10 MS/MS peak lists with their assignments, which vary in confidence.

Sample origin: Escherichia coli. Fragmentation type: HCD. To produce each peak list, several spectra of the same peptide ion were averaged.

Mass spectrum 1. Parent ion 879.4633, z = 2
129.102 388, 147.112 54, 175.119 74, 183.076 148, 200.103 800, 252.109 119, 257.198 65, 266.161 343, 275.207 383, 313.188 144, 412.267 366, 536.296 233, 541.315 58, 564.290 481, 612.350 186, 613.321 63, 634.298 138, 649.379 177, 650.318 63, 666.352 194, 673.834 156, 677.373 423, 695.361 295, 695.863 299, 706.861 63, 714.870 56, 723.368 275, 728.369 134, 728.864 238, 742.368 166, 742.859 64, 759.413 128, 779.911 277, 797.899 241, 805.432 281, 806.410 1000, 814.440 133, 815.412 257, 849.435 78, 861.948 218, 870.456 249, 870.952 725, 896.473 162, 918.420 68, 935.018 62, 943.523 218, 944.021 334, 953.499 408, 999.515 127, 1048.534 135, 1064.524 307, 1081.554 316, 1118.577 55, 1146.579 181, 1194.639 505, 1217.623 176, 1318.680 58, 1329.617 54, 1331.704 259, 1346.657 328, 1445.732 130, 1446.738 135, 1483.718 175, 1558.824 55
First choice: AQINHLQGHFAEHKK
ID confidence: high, 99%
Fragment annotation:
129.102 388 "y1-H2O", 147.112 54 "y1", 175.119 74 "unknown", 183.076 148 "b2-NH3", 200.103 800 "b2", 252.109 119 "int. NH", 257.198 65 "y2-H2O", 266.161 343 "int. HK", 275.207 383 "y2", 313.188 144 "b3", 412.267 366 "y3", 536.296 233 "a5", 541.315 58 "y4", 564.290 481 "b5", 612.350 186 "y5", 613.321 63 "unknown", 634.298 138 "unknown", 649.379 177 "a6", 650.318 63 "unknown", 666.352 194 "y11²⁺", 673.834 156 "b12²⁺", 677.373 423 "b6", 695.361 295 "unknown", 695.863 299 "unknown", 706.861 63 "unknown", 714.870 56 "unknown", 723.368 275 "y12²⁺", 728.369 134 "unknown", 728.864 238 "unknown", 742.368 166 "b13²⁺", 742.859 64 "b13²⁺+i", 759.413 128 "y6", 779.911 277 "y13²⁺", 797.899 241 "b14-NH3²⁺", 805.432 281 "b7", 806.410 1000 "b14²⁺", 814.440 133 "unknown", 815.412 257 "unknown", 849.435 78 "unknown", 861.948 218 "unknown", 870.456 249 "precursor-H2O²⁺", 870.952 725 "precursor-NH3²⁺", 896.473 162 "y7", 918.420 68 "unknown", 935.018 62 "unknown", 943.523 218 "unknown", 944.021 334 "unknown", 953.499 408 "y8", 999.515 127 "b9", 1048.534 135 "unknown", 1064.524 307 "y9-NH3", 1081.554 316 "y9", 1118.577 55 "a10", 1146.579 181 "b10", 1194.639 505 "y10", 1217.623 176 "b11", 1318.680 58 "a12", 1329.617 54 "b12-NH3", 1331.704 259 "y11", 1346.657 328 "b12", 1445.732 130 "y12", 1446.738 135 "y12+i", 1483.718 175 "b13", 1558.824 55 "y13"

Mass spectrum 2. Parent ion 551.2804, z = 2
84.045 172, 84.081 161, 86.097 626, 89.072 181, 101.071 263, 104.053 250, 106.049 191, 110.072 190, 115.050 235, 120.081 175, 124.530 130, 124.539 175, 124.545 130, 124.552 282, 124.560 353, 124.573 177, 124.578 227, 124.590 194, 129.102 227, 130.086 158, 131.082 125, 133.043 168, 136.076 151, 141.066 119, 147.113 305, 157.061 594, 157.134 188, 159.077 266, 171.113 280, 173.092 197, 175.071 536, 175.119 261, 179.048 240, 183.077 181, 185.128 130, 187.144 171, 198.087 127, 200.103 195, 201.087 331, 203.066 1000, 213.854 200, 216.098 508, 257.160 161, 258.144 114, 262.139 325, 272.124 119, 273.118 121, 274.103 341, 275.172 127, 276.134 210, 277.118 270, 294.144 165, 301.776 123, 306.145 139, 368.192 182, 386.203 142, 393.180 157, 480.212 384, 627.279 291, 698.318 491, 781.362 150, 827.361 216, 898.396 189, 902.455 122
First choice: AQGADAEQALK
ID confidence: low, 60%
Lower-ranked matches: something unlisted - low, 40%
Fragment annotation:
84.045 172 "immonium E-H2O", 84.081 161 "immonium K-NH3", 86.097 626 "immonium L/I", 89.072 181 "unknown", 101.071 263 "immonium Q", 104.053 250 "unknown", 106.049 191 "unknown", 110.072 190 "unknown", 115.050 235 "unknown", 120.081 175 "unknown", 124.530 130 "unknown", 124.539 175 "unknown", 124.545 130 "unknown", 124.552 282 "unknown", 124.560 353 "unknown", 124.573 177 "unknown", 124.578 227 "unknown", 124.590 194 "unknown", 129.102 227 "y1-H2O", 130.086 158 "y1-NH3", 131.082 125 "unknown", 133.043 168 "unknown", 136.076 151 "unknown", 141.066 119 "unknown", 147.113 305 "y1", 157.061 594 "unknown", 157.134 188 "unknown", 159.077 266 "unknown", 171.113 280 "unknown", 173.092 197 "unknown", 175.071 536 "unknown", 175.119 261 "unknown", 179.048 240 "unknown", 183.077 181 "b2-NH3", 185.128 130 "unknown", 187.144 171 "unknown", 198.087 127 "unknown", 200.103 195 "b2", 201.087 331 "unknown", 203.066 1000 "unknown", 213.854 200 "unknown", 216.098 508 "unknown", 257.160 161 "unknown", 258.144 114 "unknown", 262.139 325 "unknown", 272.124 119 "unknown", 273.118 121 "unknown", 274.103 341 "unknown", 275.172 127 "unknown", 276.134 210 "unknown", 277.118 270 "unknown", 294.144 165 "unknown", 301.776 123 "unknown", 306.145 139 "unknown", 368.192 182 "unknown", 386.203 142 "unknown", 393.180 157 "unknown", 480.212 384 "unknown", 627.279 291 "unknown", 698.318 491 "unknown", 781.362 150 "unknown", 827.361 216 "unknown", 898.396 189 "unknown", 902.455 122 "y9"

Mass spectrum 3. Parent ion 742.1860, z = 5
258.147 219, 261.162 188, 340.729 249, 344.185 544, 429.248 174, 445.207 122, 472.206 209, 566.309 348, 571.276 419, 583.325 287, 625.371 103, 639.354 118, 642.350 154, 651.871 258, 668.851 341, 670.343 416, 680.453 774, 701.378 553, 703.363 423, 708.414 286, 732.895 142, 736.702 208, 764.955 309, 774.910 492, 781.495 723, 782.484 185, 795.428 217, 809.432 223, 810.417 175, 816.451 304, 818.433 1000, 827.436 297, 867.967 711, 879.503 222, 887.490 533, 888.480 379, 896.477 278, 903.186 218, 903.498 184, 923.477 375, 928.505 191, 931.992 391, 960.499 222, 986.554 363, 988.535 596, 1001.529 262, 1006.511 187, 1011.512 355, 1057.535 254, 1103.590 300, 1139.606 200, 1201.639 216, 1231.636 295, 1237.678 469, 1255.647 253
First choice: DAVGEVVLNNLYSQTQLQVSFGINMVALHHGQPK
ID confidence: high, 99%
Fragment annotation:
258.147 219 "a3", 261.162 188 "unknown", 340.729 249 "unknown", 344.185 544 "unknown", 429.248 174 "y4", 445.207 122 "int. SQTQ", 472.206 209 "b5", 566.309 348 "y5", 571.276 419 "b6", 583.325 287 "unknown", 625.371 103 "unknown", 639.354 118 "unknown", 642.350 154 "a7", 651.871 258 "unknown", 668.851 341 "unknown", 670.343 416 "b7", 680.453 774 "unknown", 701.378 553 "y13²⁺", 703.363 423 "y6", 708.414 286 "unknown", 732.895 142 "unknown", 736.702 208 "unknown", 764.955 309 "unknown", 774.910 492 "y14²⁺", 781.495 723 "unknown", 782.484 185 "unknown", 795.428 217 "unknown", 809.432 223 "y15-H2O²⁺", 810.417 175 "unknown", 816.451 304 "y7", 818.433 1000 "y15²⁺", 827.436 297 "unknown", 867.967 711 "y16²⁺", 879.503 222 "unknown", 887.490 533 "y8", 888.480 379 "y8+i", 896.477 278 "unknown", 903.186 218 "unknown", 903.498 184 "unknown", 923.477 375 "y17-NH3²⁺", 928.505 191 "unknown", 931.992 391 "y17²⁺", 960.499 222 "unknown", 986.554 363 "y9", 988.535 596 "y18²⁺", 1001.529 262 "unknown", 1006.511 187 "unknown", 1011.512 355 "b10", 1057.535 254 "unknown", 1103.590 300 "unknown", 1139.606 200 "unknown", 1201.639 216 "y22-H2O²⁺", 1231.636 295 "y11", 1237.678 469 "unknown", 1255.647 253 "unknown"

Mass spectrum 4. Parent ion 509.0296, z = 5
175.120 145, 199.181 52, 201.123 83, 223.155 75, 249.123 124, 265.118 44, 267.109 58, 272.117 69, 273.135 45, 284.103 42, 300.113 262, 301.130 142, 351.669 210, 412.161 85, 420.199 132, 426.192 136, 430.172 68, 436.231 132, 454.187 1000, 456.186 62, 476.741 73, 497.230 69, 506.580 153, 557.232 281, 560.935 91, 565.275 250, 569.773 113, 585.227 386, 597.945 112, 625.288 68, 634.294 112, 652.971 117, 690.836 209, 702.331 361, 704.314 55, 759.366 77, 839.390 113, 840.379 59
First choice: C[Pyro-carbamidomethyl]RPGMFEYHLEGEIHHEFNR
ID confidence: high, 99%
Fragment annotation:
175.120 145 "y1", 199.181 52 "unknown", 201.123 83 "unknown", 223.155 75 "unknown", 249.123 124 "unknown", 265.118 44 "unknown", 267.109 58 "int. HE", 272.117 69 "a2", 273.135 45 "int. YH-CO", 284.103 42 "unknown", 300.113 262 "b2", 301.130 142 "int. YH", 351.669 210 "y5²⁺", 412.161 85 "int. EYH-H2O", 420.199 132 "y6²⁺", 426.192 136 "a4", 430.172 68 "int. EYH", 436.231 132 "y3", 454.187 1000 "b4", 456.186 62 "unknown", 476.741 73 "y7²⁺", 497.230 69 "unknown", 506.580 153 "y12³⁺", 557.232 281 "a5", 560.935 91 "y13³⁺", 565.275 250 "y4", 569.773 113 "y9²⁺", 585.227 386 "b5", 597.945 112 "unknown", 625.288 68 "y10-H2O²⁺", 634.294 112 "y10²⁺", 652.971 117 "y15³⁺", 690.836 209 "y11²⁺", 702.331 361 "y5", 704.314 55 "unknown", 759.366 77 "y12²⁺", 839.390 113 "y6", 840.379 59 "y6+i"

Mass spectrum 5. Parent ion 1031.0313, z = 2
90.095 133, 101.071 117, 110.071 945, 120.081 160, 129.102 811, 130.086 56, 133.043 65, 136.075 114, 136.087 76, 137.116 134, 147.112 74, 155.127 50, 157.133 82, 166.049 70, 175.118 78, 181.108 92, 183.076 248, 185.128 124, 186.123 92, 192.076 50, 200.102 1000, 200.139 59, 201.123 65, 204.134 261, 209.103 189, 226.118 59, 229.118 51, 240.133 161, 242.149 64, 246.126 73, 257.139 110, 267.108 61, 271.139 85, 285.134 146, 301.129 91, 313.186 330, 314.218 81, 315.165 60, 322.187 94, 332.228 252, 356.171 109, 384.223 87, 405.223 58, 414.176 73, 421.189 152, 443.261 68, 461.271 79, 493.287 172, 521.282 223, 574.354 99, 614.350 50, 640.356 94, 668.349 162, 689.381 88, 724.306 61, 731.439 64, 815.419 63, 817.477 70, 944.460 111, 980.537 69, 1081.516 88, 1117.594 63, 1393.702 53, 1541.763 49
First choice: AQIAHFFEHYKDLEKGK
ID confidence: high, 99%
Fragment annotation:
90.095 133 "unknown", 101.071 117 "immonium Q", 110.071 945 "immonium H", 120.081 160 "immonium F", 129.102 811 "y1-H2O", 130.086 56 "y1-NH3", 133.043 65 "unknown", 136.075 114 "immonium Y", 136.087 76 "unknown", 137.116 134 "unknown", 147.112 74 "y1", 155.127 50 "unknown", 157.133 82 "int. IA-CO", 166.049 70 "unknown", 175.118 78 "unknown", 181.108 92 "int. AH-CO", 183.076 248 "b2-NH3", 185.128 124 "int. IA", 186.123 92 "y2-H2O", 192.076 50 "unknown", 200.102 1000 "b2", 200.139 59 "unknown", 201.123 65 "int. DL-CO", 204.134 261 "y2", 209.103 189 "int. AH", 226.118 59 "unknown", 229.118 51 "int. DL", 240.133 161 "unknown", 242.149 64 "int. QI", 246.126 73 "unknown", 257.139 110 "int. HF-CO", 267.108 61 "int. EH", 271.139 85 "unknown", 285.134 146 "int. HF", 301.129 91 "int. HY", 313.186 330 "b3", 314.218 81 "y3-H2O", 315.165 60 "int. EKG", 322.187 94 "int. IAH", 332.228 252 "y3", 356.171 109 "int. AHF", 384.223 87 "b4", 405.223 58 "unknown", 414.176 73 "int. FEH", 421.189 152 "unknown", 443.261 68 "y4-H2O", 461.271 79 "y4", 493.287 172 "a5", 521.282 223 "b5", 574.354 99 "y5", 614.350 50 "unknown", 640.356 94 "a6", 668.349 162 "b6", 689.381 88 "y6", 724.306 61 "unknown", 731.439 64 "unknown", 815.419 63 "b7", 817.477 70 "y7", 944.460 111 "b8", 980.537 69 "y8", 1081.516 88 "b9", 1117.594 63 "y9", 1393.702 53 "y11", 1541.763 49 "unknown"

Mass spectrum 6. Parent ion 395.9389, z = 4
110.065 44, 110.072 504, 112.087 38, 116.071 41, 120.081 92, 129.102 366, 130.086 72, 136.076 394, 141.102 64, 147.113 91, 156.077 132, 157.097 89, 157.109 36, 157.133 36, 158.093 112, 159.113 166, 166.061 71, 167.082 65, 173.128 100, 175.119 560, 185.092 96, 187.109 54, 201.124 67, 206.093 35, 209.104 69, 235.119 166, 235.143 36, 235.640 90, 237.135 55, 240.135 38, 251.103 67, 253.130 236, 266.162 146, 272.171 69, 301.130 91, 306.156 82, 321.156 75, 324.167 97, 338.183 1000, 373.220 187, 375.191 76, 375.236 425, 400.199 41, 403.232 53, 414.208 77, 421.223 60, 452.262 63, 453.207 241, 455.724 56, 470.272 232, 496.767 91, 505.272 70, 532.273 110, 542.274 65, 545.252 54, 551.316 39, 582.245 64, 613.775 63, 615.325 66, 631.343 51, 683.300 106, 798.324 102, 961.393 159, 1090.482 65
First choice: APSVHKYDTEDYR
ID confidence: high, 99%
Fragment annotation:
110.065 44 "unknown", 110.072 504 "immonium H", 112.087 38 "immonium R-NH3", 116.071 41 "unknown", 120.081 92 "unknown", 129.102 366 "unknown", 130.086 72 "unknown", 136.076 394 "immonium Y", 141.102 64 "a2", 147.113 91 "unknown", 156.077 132 "unknown", 157.097 89 "int. PS-CO", 157.109 36 "y1-H2O", 157.133 36 "unknown", 158.093 112 "y1-NH3", 159.113 166 "int. SV-CO", 166.061 71 "unknown", 167.082 65 "int. PS-H2O", 173.128 100 "unknown", 175.119 560 "y1", 185.092 96 "int. PS", 187.109 54 "int. SV", 201.124 67 "unknown", 206.093 35 "unknown", 209.104 69 "unknown", 235.119 166 "unknown", 235.143 36 "unknown", 235.640 90 "unknown", 237.135 55 "int. VH", 240.135 38 "unknown", 251.103 67 "unknown", 253.130 236 "unknown", 266.162 146 "int. HK", 272.171 69 "unknown", 301.130 91 "unknown", 306.156 82 "int. SVH-H2O", 321.156 75 "y2-NH3", 324.167 97 "int. SVH", 338.183 1000 "y2", 373.220 187 "unknown", 375.191 76 "unknown", 375.236 425 "unknown", 400.199 41 "unknown", 403.232 53 "unknown", 414.208 77 "unknown", 421.223 60 "int. PSVH", 452.262 63 "int. SVHK", 453.207 241 "y3", 455.724 56 "unknown", 470.272 232 "unknown", 496.767 91 "unknown", 505.272 70 "unknown", 532.273 110 "unknown", 542.274 65 "unknown", 545.252 54 "y8²⁺", 551.316 39 "unknown", 582.245 64 "y4", 613.775 63 "y9²⁺", 615.325 66 "unknown", 631.343 51 "unknown", 683.300 106 "y5", 798.324 102 "y6", 961.393 159 "y7", 1090.482 65 "unknown"

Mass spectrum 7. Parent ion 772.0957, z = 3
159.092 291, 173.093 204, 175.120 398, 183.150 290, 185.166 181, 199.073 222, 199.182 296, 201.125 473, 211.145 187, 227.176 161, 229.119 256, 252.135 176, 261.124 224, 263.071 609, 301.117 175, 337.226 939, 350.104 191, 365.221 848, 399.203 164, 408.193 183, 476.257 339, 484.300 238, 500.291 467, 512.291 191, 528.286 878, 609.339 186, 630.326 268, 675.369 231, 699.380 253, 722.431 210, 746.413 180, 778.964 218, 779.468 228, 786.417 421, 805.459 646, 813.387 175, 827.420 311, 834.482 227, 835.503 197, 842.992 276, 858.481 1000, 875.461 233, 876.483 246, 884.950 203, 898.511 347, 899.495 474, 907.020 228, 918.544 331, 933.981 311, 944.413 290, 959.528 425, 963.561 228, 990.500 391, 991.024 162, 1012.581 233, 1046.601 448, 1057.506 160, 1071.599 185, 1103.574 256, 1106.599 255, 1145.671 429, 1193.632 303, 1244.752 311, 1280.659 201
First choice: ATSELQQAQIVVQLGSSLTGKR
ID confidence: high, 99%
Fragment annotation:
159.092 291 "unknown", 173.093 204 "b2", 175.120 398 "y1", 183.150 290 "unknown", 185.166 181 "unknown", 199.073 222 "unknown", 199.182 296 "unknown", 201.125 473 "unknown", 211.145 187 "unknown", 227.176 161 "unknown", 229.119 256 "unknown", 252.135 176 "unknown", 261.124 224 "unknown", 263.071 609 "unknown", 301.117 175 "unknown", 337.226 939 "unknown", 350.104 191 "unknown", 365.221 848 "unknown", 399.203 164 "unknown", 408.193 183 "unknown", 476.257 339 "unknown", 484.300 238 "unknown", 500.291 467 "unknown", 512.291 191 "unknown", 528.286 878 "unknown", 609.339 186 "unknown", 630.326 268 "unknown", 675.369 231 "unknown", 699.380 253 "unknown", 722.431 210 "unknown", 746.413 180 "unknown", 778.964 218 "y15²⁺", 779.468 228 "y15²⁺+i", 786.417 421 "unknown", 805.459 646 "y8", 813.387 175 "unknown", 827.420 311 "unknown", 834.482 227 "y16-NH3²⁺", 835.503 197 "unknown", 842.992 276 "y16²⁺", 858.481 1000 "unknown", 875.461 233 "unknown", 876.483 246 "unknown", 884.950 203 "unknown", 898.511 347 "y17-NH3²⁺", 899.495 474 "unknown", 907.020 228 "y17²⁺", 918.544 331 "y9", 933.981 311 "unknown", 944.413 290 "unknown", 959.528 425 "unknown", 963.561 228 "y18²⁺", 990.500 391 "unknown", 991.024 162 "unknown", 1012.581 233 "unknown", 1046.601 448 "y10", 1057.506 160 "unknown", 1071.599 185 "y20²⁺", 1103.574 256 "unknown", 1106.599 255 "unknown", 1145.671 429 "y11", 1193.632 303 "unknown", 1244.752 311 "y12", 1280.659 201 "unknown"

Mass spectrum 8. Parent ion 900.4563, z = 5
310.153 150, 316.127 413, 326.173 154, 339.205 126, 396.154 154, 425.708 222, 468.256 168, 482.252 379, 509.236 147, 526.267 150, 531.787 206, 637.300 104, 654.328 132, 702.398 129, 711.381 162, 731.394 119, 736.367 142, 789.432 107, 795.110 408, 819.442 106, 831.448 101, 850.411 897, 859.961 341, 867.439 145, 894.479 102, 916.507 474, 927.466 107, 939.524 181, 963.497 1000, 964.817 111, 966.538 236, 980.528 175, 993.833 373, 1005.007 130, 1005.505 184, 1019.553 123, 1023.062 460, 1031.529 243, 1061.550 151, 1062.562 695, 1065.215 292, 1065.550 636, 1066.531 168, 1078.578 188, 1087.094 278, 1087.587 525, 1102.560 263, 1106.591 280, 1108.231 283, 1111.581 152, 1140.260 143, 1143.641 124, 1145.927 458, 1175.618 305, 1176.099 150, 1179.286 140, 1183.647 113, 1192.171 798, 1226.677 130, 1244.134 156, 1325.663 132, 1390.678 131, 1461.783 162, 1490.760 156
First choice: ATHPTVENLVLETISLEYHEVLSAAFGHQVEEN[Deamidated]KHNALEK
ID confidence: medium, 75%
Lower-ranked matches: ATHPTVENLVLETISLEYHEVLSAAFGHQVEENKHN[Deamidated]ALEK - very low, 15%
The fragments leave the site open.
Fragment annotation (top candidate):
310.153 150 "b3", 316.127 413 "unknown", 326.173 154 "unknown", 339.205 126 "unknown", 396.154 154 "unknown", 425.708 222 "b8²⁺", 468.256 168 "unknown", 482.252 379 "b9²⁺", 509.236 147 "unknown", 526.267 150 "y13³⁺", 531.787 206 "b10²⁺", 637.300 104 "unknown", 654.328 132 "unknown", 702.398 129 "unknown", 711.381 162 "y6", 731.394 119 "unknown", 736.367 142 "b7", 789.432 107 "unknown", 795.110 408 "unknown", 819.442 106 "unknown", 831.448 101 "unknown", 850.411 897 "b8", 859.961 341 "b16²⁺", 867.439 145 "unknown", 894.479 102 "unknown", 916.507 474 "unknown", 927.466 107 "y24³⁺", 939.524 181 "unknown", 963.497 1000 "b9", 964.817 111 "unknown", 966.538 236 "unknown", 980.528 175 "unknown", 993.833 373 "unknown", 1005.007 130 "unknown", 1005.505 184 "y18²⁺", 1019.553 123 "unknown", 1023.062 460 "unknown", 1031.529 243 "unknown", 1061.550 151 "unknown", 1062.562 695 "b10", 1065.215 292 "unknown", 1065.550 636 "y28³⁺", 1066.531 168 "y9-NH3", 1078.578 188 "unknown", 1087.094 278 "unknown", 1087.587 525 "unknown", 1102.560 263 "y20-H2O²⁺", 1106.591 280 "unknown", 1108.231 283 "unknown", 1111.581 152 "y20²⁺", 1140.260 143 "unknown", 1143.641 124 "unknown", 1145.927 458 "unknown", 1175.618 305 "unknown", 1176.099 150 "y21²⁺", 1179.286 140 "y31³⁺", 1183.647 113 "unknown", 1192.171 798 "unknown", 1226.677 130 "unknown", 1244.134 156 "unknown", 1325.663 132 "unknown", 1390.678 131 "y24²⁺", 1461.783 162 "b27²⁺", 1490.760 156 "y26²⁺"

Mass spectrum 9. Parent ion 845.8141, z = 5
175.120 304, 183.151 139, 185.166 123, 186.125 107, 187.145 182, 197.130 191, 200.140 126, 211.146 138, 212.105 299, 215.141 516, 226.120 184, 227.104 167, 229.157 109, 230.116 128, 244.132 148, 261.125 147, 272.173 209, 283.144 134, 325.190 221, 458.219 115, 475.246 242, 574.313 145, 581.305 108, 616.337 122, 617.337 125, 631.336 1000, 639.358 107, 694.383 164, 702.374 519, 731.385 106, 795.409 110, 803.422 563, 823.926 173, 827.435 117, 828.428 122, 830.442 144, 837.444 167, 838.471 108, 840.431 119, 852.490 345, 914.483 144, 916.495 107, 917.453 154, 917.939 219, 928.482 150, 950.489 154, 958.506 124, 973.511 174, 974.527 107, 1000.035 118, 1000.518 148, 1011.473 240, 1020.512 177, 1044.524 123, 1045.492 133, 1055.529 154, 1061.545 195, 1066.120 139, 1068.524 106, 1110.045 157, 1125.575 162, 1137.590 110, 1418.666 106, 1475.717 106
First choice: APNLGQLYGFYGNPN[Deamidated]LDPEKSKQWEGAFEGLTAGVNWR
ID confidence: low, 45%
Lower-ranked matches: APNLGQLYGFYGN[Deamidated]PNLDPEKSKQWEGAFEGLTAGVNWR - low, 40%
The fragments leave the site open.
Fragment annotation (top candidate):
175.120 304 "y1", 183.151 139 "unknown", 185.166 123 "unknown", 186.125 107 "unknown", 187.145 182 "unknown", 197.130 191 "unknown", 200.140 126 "unknown", 211.146 138 "unknown", 212.105 299 "int. TAG-H2O", 215.141 516 "unknown", 226.120 184 "unknown", 227.104 167 "unknown", 229.157 109 "unknown", 230.116 128 "int. TAG", 244.132 148 "unknown", 261.125 147 "unknown", 272.173 209 "unknown", 283.144 134 "b3", 325.190 221 "int. PNL", 458.219 115 "y3-NH3", 475.246 242 "y3", 574.313 145 "y4", 581.305 108 "b6", 616.337 122 "unknown", 617.337 125 "unknown", 631.336 1000 "y5", 639.358 107 "unknown", 694.383 164 "b7", 702.374 519 "y6", 731.385 106 "unknown", 795.409 110 "unknown", 803.422 563 "y7", 823.926 173 "unknown", 827.435 117 "unknown", 828.428 122 "unknown", 830.442 144 "unknown", 837.444 167 "unknown", 838.471 108 "unknown", 840.431 119 "b8-NH3", 852.490 345 "unknown", 914.483 144 "b9", 916.495 107 "y8", 917.453 154 "unknown", 917.939 219 "unknown", 928.482 150 "unknown", 950.489 154 "unknown", 958.506 124 "unknown", 973.511 174 "y9", 974.527 107 "y9+i", 1000.035 118 "unknown", 1000.518 148 "unknown", 1011.473 240 "unknown", 1020.512 177 "unknown", 1044.524 123 "b10-NH3", 1045.492 133 "unknown", 1055.529 154 "y28³⁺", 1061.545 195 "b10", 1066.120 139 "unknown", 1068.524 106 "unknown", 1110.045 157 "unknown", 1125.575 162 "unknown", 1137.590 110 "unknown", 1418.666 106 "unknown", 1475.717 106 "b14-NH3"

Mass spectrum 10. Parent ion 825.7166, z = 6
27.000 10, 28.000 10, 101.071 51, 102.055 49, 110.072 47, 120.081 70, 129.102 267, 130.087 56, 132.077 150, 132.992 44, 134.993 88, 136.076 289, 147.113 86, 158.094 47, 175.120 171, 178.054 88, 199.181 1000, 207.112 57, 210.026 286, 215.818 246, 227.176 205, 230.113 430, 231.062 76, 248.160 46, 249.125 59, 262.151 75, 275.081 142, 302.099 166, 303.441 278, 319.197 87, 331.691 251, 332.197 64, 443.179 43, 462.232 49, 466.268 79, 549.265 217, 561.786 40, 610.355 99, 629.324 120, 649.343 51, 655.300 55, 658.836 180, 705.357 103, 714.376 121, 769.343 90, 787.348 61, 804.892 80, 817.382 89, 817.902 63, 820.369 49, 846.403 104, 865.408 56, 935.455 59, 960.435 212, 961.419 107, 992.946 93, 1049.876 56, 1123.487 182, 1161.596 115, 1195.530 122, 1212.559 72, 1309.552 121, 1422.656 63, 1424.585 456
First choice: C[Carbamidomethyl]GPTGEVN[Deamidated]YALEGAVFM[Oxidation]AGASIQWLRDEMKLIN[Deamidated]DAYDSEYFATK
ID confidence: very low, 30%
Lower-ranked matches: C[Carbamidomethyl]GPTGEVN[Deamidated]YALEGAVFMAGASIQWLRDEM[Oxidation]KLIN[Deamidated]DAYDSEYFATK - very low, 30%; something unlisted - low, 40%
The fragments leave the site open.
Fragment annotation (top candidate):
27.000 10 "unknown", 28.000 10 "unknown", 101.071 51 "immonium Q", 102.055 49 "immonium E", 110.072 47 "unknown", 120.081 70 "immonium F", 129.102 267 "y1-H2O", 130.087 56 "y1-NH3", 132.077 150 "unknown", 132.992 44 "unknown", 134.993 88 "unknown", 136.076 289 "immonium Y", 147.113 86 "y1", 158.094 47 "unknown", 175.120 171 "unknown", 178.054 88 "unknown", 199.181 1000 "unknown", 207.112 57 "unknown", 210.026 286 "unknown", 215.818 246 "unknown", 227.176 205 "unknown", 230.113 430 "unknown", 231.062 76 "unknown", 248.160 46 "y2", 249.125 59 "unknown", 262.151 75 "unknown", 275.081 142 "unknown", 302.099 166 "int. N[Deamidated]DA", 303.441 278 "unknown", 319.197 87 "y3", 331.691 251 "unknown", 332.197 64 "unknown", 443.179 43 "unknown", 462.232 49 "unknown", 466.268 79 "y4", 549.265 217 "unknown", 561.786 40 "unknown", 610.355 99 "unknown", 629.324 120 "y5", 649.343 51 "unknown", 655.300 55 "y11²⁺", 658.836 180 "unknown", 705.357 103 "unknown", 714.376 121 "unknown", 769.343 90 "y13²⁺", 787.348 61 "unknown", 804.892 80 "unknown", 817.382 89 "y14-NH3²⁺", 817.902 63 "unknown", 820.369 49 "unknown", 846.403 104 "unknown", 865.408 56 "unknown", 935.455 59 "unknown", 960.435 212 "y8", 961.419 107 "unknown", 992.946 93 "unknown", 1049.876 56 "unknown", 1123.487 182 "y9", 1161.596 115 "unknown", 1195.530 122 "unknown", 1212.559 72 "unknown", 1309.552 121 "y11", 1422.656 63 "unknown", 1424.585 456 "y12"